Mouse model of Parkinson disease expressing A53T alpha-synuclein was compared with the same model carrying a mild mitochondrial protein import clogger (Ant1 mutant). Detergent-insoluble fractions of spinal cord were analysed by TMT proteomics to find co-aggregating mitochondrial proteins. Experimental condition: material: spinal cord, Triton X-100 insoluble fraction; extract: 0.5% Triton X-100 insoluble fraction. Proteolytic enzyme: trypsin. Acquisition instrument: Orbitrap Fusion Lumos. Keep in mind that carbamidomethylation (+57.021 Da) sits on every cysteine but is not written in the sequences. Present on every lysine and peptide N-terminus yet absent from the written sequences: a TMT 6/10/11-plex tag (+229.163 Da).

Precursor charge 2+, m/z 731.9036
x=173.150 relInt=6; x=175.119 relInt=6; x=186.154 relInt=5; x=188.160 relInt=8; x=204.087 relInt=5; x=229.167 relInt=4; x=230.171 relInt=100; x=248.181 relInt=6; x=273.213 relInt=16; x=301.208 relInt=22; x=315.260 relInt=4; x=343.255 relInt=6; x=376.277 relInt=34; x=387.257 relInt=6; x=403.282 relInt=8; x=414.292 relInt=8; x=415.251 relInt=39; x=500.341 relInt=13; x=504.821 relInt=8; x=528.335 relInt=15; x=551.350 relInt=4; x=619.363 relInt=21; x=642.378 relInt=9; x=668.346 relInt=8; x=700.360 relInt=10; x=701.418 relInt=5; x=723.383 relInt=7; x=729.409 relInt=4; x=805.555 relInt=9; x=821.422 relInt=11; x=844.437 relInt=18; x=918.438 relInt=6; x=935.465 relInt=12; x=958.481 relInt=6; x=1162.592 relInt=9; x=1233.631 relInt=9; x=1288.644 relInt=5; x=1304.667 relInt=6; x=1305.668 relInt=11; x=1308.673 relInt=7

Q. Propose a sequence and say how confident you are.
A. ANINSDNEK
How sure: confident, 99%
Also possible: -

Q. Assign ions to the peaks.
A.
* 230.171 = whole tag
* 273.213 = a1
* 301.208 = b1
* 376.277 = y1
* 387.257 = a2
* 415.251 = b2
* 500.341 = a3
* 528.335 = b3
* 619.363 = y3
* 642.378 = b4
* 701.418 = a5
* 723.383 = parent-NH3 2+
* 729.409 = b5
* 821.422 = y5
* 844.437 = b6
* 918.438 = y6-NH3
* 935.465 = y6
* 958.481 = b7
* 1162.592 = y8

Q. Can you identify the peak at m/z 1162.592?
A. m/z 1162.592 is y8: the last 8 residues (NINSDNEK), charge 1+.

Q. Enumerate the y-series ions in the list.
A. y1, y3, y5, y6 and y8.

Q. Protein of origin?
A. ATP-dependent DNA/RNA helicase DHX36 (Dhx36, Q8VHK9), residues 814 to 822.